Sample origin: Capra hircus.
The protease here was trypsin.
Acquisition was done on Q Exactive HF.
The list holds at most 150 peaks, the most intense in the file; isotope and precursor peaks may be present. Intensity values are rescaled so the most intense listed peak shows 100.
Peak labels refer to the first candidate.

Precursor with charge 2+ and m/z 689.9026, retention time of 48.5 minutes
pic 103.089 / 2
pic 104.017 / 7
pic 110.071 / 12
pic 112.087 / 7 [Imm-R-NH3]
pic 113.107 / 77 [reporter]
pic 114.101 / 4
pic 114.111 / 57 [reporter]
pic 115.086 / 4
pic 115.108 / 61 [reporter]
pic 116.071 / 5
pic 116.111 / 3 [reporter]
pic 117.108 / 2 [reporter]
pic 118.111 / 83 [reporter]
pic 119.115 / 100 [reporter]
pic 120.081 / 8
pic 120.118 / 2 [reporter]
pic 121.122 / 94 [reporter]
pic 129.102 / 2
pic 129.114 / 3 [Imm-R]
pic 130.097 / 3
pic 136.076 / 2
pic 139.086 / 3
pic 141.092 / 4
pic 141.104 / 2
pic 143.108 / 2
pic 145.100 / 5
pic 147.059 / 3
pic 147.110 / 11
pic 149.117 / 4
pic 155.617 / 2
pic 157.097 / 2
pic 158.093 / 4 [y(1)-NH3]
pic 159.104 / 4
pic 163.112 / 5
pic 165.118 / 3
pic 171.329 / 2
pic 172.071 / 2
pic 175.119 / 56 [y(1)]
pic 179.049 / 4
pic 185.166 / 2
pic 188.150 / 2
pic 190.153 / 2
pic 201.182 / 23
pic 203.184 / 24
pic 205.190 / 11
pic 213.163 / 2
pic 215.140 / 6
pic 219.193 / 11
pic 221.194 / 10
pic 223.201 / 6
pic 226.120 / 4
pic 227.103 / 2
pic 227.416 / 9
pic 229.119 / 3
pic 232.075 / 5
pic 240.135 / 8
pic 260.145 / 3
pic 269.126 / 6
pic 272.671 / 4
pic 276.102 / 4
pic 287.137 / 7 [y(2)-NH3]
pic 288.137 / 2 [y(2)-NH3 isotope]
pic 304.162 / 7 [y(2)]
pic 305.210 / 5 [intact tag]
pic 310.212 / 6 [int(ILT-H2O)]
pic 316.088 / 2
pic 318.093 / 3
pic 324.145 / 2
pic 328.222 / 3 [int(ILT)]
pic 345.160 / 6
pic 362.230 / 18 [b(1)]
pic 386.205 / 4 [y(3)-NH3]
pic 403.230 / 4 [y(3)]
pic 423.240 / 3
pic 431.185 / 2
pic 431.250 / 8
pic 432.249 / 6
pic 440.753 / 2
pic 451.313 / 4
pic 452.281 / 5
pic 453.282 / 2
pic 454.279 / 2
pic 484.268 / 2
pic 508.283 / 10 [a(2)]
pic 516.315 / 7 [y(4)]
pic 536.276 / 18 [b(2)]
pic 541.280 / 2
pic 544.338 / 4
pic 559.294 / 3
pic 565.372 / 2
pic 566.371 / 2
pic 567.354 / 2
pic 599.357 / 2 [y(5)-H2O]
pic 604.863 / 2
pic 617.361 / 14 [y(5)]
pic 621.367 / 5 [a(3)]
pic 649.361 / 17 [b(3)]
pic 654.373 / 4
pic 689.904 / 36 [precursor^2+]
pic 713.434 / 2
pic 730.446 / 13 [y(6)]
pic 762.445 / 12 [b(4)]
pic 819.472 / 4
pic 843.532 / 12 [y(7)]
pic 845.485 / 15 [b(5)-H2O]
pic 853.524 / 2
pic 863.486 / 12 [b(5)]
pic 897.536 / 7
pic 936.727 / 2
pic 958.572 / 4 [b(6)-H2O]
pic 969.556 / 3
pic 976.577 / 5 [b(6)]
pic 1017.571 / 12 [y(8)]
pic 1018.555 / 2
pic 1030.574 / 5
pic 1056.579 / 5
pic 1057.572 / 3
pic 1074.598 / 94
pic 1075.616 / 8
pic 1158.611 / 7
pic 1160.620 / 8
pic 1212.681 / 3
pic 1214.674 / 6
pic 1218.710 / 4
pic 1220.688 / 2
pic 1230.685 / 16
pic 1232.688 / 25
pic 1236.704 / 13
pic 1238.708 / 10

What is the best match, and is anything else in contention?
- [+304.2054]-GC[+71.0371]ILTLVER | probable

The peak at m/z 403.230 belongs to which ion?
The ion at m/z 403.230 is y(3), corresponding to the last 3 residues (VER), charge 1+.

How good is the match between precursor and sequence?
-3.6 ppm, based on a calculated m/z of 689.9051.

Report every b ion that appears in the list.
b1, b2, b3, b4, b5 and b6.